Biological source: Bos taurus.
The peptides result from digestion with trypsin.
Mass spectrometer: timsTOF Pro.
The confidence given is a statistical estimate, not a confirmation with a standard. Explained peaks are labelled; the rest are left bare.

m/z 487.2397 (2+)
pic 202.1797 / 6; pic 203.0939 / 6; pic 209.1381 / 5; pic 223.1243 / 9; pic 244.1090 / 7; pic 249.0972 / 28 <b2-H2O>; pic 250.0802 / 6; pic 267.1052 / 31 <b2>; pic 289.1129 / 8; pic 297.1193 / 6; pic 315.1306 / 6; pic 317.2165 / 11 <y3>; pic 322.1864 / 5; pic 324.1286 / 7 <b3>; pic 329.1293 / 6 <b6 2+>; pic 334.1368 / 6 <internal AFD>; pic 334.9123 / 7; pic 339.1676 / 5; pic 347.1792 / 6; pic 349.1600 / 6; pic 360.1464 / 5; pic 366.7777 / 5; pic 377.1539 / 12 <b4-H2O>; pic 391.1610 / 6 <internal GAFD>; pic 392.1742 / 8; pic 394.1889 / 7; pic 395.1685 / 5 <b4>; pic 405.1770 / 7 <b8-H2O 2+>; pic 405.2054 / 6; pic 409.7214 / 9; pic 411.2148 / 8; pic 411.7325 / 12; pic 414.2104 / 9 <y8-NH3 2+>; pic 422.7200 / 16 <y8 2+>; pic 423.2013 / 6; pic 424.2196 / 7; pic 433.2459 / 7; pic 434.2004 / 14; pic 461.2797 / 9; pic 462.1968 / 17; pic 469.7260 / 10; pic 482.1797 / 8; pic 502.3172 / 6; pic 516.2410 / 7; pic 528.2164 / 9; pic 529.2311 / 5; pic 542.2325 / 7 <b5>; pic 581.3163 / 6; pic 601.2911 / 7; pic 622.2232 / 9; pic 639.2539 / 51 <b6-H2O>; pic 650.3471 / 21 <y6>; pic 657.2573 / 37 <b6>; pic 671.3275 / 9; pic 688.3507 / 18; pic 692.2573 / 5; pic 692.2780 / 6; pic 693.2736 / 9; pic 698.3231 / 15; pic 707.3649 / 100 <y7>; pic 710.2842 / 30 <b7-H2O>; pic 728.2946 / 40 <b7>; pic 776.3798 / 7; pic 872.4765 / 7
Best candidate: EHGAFDAVK
Reliability: confident
Not ruled out: -
Modifications: none; Theoretical neutral mass: 972.4665 Da; Precursor mass error: -1.7 ppm; Explained intensity: 55%; Bonds covered: 7 of 8; Precursor neutral mass: 972.465 Da